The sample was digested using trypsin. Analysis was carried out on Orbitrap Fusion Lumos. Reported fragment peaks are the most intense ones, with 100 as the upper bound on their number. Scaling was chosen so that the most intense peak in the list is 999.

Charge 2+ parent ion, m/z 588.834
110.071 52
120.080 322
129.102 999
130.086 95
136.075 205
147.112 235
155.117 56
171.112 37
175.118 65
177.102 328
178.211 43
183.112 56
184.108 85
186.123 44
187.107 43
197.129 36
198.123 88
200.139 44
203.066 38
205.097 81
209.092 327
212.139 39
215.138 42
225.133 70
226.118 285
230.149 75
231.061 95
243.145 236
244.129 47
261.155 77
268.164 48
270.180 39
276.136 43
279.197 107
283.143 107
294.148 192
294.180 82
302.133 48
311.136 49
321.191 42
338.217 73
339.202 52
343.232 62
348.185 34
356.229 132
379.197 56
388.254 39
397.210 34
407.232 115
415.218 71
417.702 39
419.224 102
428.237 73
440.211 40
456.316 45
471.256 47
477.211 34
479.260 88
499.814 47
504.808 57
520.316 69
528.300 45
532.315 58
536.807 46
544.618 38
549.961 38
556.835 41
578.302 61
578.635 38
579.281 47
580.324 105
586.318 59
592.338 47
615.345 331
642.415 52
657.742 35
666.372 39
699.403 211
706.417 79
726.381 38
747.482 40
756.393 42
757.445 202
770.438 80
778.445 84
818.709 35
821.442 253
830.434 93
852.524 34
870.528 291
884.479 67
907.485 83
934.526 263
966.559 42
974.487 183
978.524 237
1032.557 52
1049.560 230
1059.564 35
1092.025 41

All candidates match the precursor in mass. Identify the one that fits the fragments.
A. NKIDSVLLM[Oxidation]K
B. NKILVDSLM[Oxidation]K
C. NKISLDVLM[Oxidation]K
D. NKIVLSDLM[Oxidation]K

NKIDSVLLM[Oxidation]K, candidate A. Matches (b and y ions) = 11 for A, 8 for B, 8 for C and 8 for D.

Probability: 99%
Ion assignments: 129.102 y(1)-H2O, 870.528 y(8)-CH4SO, 226.118 b(2)-NH3, 934.526 y(8), 821.442 y(7), 243.145 b(2), 147.112 y(1), 757.445 y(7)-CH4SO, 294.148 y(2), 356.229 b(3), 407.232 y(3), 580.324 p-NH3++, 130.086 y(1)-NH3, 770.438 b(7), 706.417 y(6), 230.149 y(2)-CH4SO, 338.217 b(3)-H2O, 415.218 int(IDSV), 225.133 b(2)-H2O, 520.316 y(4), 343.232 y(3)-CH4SO, 339.202 b(3)-NH3, 642.415 y(6)-CH4SO, 302.133 int(DSV), 471.256 b(4), 456.316 y(4)-CH4SO, 276.136 y(2)-H2O, 966.559 b(9)-CH4SO, 556.835 p-CH4SO++
Another precursor seems to contribute: KAAESVINAFK (2+), giving 200.139 b(2), 294.180 y(2), 479.260 y(4), 586.318 b(6), 699.403 b(7), 778.445 y(7), 884.479 b(9), 907.485 y(8), 978.524 y(9), 1049.560 y(10)